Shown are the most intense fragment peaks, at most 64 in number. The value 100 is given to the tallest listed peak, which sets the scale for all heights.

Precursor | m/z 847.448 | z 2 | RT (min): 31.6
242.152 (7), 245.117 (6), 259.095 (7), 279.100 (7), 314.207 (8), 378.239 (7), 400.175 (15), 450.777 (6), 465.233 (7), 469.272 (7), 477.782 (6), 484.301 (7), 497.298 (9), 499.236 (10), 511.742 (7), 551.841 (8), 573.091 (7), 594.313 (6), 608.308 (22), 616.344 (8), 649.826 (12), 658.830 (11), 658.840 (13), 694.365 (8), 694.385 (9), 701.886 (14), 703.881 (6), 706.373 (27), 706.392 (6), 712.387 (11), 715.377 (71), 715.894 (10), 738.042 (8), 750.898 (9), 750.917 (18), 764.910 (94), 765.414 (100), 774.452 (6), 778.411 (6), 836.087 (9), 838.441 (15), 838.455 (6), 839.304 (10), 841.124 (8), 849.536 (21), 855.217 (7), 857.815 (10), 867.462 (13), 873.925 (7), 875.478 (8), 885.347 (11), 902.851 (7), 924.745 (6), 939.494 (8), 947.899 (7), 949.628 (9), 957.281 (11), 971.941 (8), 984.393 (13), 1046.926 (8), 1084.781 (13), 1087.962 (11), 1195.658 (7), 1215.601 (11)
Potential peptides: {"(+42.01)-VEEVQKHSVHTLVF": "99%"}
Mods: acetylation on the N-terminus; Theoretical neutral mass: 1692.8835 Da; Cleavages seen: 9 of 13; Protein's organism: Mus musculus
Peak annotations: 314.207 = internal TLV, 378.239 = y3, 400.175 = b3, 499.236 = b4, 608.308 = b10++, 616.344 = y5, 649.826 = b11-H2O++, 658.830 = b11++, 703.881 = y12-NH3++, 706.373 = b12-H2O++, 712.387 = y12++, 715.377 = b12++, 764.910 = b13++, 765.414 = b13++ isotope, 838.441 = prec-H2O++, 939.494 = y8, 1195.658 = y10, 1215.601 = b10

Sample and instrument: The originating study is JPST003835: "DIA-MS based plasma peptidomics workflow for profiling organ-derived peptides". Sample origin: Mus musculus. Experimental condition: material: cerebellum; extract: endogenous peptide extract. Digestion enzyme: none used. Tandem mass spectra were obtained on timsTOF HT.